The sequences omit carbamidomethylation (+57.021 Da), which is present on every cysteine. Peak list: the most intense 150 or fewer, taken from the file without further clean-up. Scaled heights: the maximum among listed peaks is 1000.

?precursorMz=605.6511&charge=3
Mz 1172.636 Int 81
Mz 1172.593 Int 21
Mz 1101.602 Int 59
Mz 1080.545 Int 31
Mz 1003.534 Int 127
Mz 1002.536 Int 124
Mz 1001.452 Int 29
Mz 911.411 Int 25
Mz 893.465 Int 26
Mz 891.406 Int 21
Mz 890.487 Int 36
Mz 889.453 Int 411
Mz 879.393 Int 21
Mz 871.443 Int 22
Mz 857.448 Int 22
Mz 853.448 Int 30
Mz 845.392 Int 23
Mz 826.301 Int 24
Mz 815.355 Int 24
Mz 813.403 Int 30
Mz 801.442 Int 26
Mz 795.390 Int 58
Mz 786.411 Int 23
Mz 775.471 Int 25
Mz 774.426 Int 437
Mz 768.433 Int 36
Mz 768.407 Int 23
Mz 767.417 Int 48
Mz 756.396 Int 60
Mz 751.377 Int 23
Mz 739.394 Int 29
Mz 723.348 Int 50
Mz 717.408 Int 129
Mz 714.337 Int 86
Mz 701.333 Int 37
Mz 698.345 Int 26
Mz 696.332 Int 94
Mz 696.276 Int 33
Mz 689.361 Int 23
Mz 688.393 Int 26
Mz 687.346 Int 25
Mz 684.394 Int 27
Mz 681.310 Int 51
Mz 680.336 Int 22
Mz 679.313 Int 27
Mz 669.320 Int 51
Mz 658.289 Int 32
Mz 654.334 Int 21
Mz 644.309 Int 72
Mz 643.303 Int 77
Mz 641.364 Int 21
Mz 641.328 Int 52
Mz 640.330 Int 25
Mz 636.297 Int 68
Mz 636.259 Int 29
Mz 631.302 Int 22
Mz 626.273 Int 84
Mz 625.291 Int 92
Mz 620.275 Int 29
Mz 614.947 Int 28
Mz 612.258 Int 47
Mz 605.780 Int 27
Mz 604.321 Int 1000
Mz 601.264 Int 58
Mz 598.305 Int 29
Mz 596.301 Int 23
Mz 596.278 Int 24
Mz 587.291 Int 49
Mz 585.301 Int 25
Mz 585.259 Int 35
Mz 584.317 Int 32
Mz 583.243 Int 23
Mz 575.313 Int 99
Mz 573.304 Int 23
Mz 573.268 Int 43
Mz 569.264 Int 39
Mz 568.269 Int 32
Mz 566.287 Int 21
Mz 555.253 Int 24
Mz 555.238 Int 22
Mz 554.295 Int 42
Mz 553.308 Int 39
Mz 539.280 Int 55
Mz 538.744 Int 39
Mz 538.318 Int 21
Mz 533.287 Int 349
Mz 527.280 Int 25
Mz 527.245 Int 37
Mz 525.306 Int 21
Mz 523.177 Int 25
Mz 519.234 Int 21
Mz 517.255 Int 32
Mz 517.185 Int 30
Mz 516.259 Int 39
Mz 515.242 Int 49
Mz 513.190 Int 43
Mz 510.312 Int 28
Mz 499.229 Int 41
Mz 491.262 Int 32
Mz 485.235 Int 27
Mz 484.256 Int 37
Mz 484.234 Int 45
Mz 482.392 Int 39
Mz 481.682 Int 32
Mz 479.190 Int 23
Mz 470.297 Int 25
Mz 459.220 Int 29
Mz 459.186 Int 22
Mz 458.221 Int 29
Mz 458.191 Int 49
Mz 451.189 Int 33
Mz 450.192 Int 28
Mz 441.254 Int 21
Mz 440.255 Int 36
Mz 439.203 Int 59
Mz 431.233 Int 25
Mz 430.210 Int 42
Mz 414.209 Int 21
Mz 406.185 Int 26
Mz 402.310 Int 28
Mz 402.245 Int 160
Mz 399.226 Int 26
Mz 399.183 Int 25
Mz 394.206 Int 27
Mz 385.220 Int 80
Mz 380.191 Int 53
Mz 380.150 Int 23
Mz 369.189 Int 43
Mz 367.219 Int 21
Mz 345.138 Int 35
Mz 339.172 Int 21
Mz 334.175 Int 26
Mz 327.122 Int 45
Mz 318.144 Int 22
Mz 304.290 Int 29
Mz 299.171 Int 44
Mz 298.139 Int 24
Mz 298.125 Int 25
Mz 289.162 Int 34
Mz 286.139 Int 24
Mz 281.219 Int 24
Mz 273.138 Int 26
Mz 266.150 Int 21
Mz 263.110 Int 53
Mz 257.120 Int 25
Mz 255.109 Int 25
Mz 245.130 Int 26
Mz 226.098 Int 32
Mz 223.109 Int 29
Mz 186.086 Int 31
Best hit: GATDINAAVLDGIAMLNR
Estimated confidence: very strong
Elemental formula: C76H131N23O26S; Share of listed intensity explained: 38%; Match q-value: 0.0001; Protein match: Inter-alpha-trypsin inhibitor heavy chain H3-like (LOC115150234, A0A674A2F1); Residues: 345-362; Precursor neutral mass: 1813.931 Da
Peak assignments:
m/z 289.16: y2
m/z 402.25: y3
m/z 533.29: y4
m/z 717.41: y6
m/z 774.43: y7
m/z 889.45: y8
m/z 1002.54: y9
m/z 1101.60: y10
m/z 1172.64: y11
m/z 345.14: b4
m/z 458.22: b5
m/z 643.30: b7
m/z 714.34: b8
m/z 813.40: b9
m/z 385.22: y3-NH3
m/z 516.26: y4-NH3
m/z 587.29: y5-NH3
m/z 871.44: y8-H2O
m/z 327.12: b4-H2O
m/z 555.24: b6-NH3
m/z 625.29: b7-H2O
m/z 626.27: b7-NH3
m/z 696.33: b8-H2O
m/z 795.39: b9-H2O
m/z 1080.55: b12-H2O
m/z 186.09: int NA
m/z 245.13: int ML
m/z 286.14: int LDG
m/z 299.17: int INA
m/z 430.21: int AMLN
m/z 1003.53: y9 isotope

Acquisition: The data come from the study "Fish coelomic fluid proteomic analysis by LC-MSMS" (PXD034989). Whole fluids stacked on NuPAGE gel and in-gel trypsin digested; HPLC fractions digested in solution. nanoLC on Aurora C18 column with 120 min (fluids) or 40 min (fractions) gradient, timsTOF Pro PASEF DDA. Enzyme used for proteolysis: trypsin. The instrument in this experiment was timsTOF Pro.